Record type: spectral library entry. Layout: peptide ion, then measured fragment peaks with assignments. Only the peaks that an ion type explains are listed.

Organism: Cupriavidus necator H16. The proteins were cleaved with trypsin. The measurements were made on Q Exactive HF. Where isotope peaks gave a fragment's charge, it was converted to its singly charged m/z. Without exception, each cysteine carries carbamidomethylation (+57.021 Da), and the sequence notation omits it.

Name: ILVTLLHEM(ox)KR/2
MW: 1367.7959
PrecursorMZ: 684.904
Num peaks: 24
110.072 14 immonium H
158.093 4 y1-NH3
175.120 27 y1
183.113 6 int VT-H2O
187.145 9 int TL-CO
199.181 91 a2
201.124 14 int VT
215.139 8 int TL
227.175 100 b2
296.197 16 int LVT-H2O
314.208 10 int LVT
326.245 12 b3
328.223 8 int TLL
409.281 10 b4-H2O
427.293 14 b4
579.291 10 y4
652.357 21 y5-CH4SO
716.349 25 y5
765.432 23 y6-CH4SO
829.435 13 y6
942.532 10 y7
1043.566 19 y8
1078.639 20 y9-CH4SO
1142.637 15 y9
P(correct): 0.99

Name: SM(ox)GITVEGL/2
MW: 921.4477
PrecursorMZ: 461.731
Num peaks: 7
102.056 37 immonium E
132.102 100 y1
171.078 7 b2-CH4SO
189.124 60 y2
235.076 18 b2
292.097 11 b3
506.231 7 b5
P(correct): 0.99